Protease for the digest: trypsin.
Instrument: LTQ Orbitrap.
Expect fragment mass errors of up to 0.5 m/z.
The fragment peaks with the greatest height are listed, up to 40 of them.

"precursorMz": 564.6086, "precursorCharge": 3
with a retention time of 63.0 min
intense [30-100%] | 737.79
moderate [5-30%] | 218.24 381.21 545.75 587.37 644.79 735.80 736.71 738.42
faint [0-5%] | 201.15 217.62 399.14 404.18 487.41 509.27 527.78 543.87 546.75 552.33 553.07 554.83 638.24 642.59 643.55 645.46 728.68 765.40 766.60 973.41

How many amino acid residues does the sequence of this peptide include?
It contains 14 residues.

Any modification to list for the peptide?
Yes, the peptide bears carbamidomethylation on C2 and a heavy SILAC label on K14.

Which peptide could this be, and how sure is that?
GC[Carbamidomethyl]WDSIHVVEVQEK[Label:13C(6)]
Assignment confidence: firm, 99%
Other contenders: nothing close

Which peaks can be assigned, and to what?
{"638.24": "y5", "487.41": "y8++", "543.87": "y9++", "587.37": "y10++", "644.79": "y11++", "737.79": "y12++", "545.75": "y13+++", "218.24": "b2"}

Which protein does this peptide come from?
F-actin-capping protein subunit beta (Capzb, P47757), residues 146 to 159.